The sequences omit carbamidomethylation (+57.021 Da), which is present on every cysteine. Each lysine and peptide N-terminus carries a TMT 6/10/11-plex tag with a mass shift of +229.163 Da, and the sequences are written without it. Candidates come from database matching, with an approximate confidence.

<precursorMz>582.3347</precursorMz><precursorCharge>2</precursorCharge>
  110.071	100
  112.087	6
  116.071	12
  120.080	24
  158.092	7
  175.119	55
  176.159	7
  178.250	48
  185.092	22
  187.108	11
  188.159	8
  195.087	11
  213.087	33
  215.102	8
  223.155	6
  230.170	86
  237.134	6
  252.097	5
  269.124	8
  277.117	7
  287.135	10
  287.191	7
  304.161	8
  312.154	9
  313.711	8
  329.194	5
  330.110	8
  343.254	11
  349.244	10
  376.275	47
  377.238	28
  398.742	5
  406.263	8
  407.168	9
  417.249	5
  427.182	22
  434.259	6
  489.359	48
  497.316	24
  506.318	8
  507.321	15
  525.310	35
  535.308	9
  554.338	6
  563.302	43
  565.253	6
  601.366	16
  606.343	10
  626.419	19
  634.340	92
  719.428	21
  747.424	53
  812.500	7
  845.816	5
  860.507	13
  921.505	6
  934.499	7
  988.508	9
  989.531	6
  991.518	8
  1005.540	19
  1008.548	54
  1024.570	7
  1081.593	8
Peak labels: 175.119: y1 +R | 304.161: y2 +E | 417.249: y3 +I | 601.366: y5 +AL | 287.191: b1 +G | 434.259: b2 +F | 563.302: b3 +E | 634.340: b4 +A | 747.424: b5 +L | 860.507: b6 +I | 158.092: y1-NH3 | 287.135: y2-NH3 | 406.263: a2 | 535.308: a3 | 606.343: a4 | 719.428: a5 | 112.087: imm. R-NH3 | 120.080: imm. F | 230.170: cleaved tag
Leading candidate: GFEALIER
Chance of being right: 0.99
Calculated mass: 1162.6549 Da
Share of listed intensity explained: 39%
Bonds covered: 7 of 7
Protein match: Myotubularin-related protein 9 (MTMR9, Q96QG7)
Residues: 360-367
Species: Homo sapiens
Neutral mass: 1162.655 Da

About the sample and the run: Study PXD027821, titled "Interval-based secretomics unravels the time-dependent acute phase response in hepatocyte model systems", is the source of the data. Sample from Homo sapiens. Conditions of this sample: material: secretome (cell culture supernatant). Cleaved with trypsin. MS/MS acquired on Q Exactive.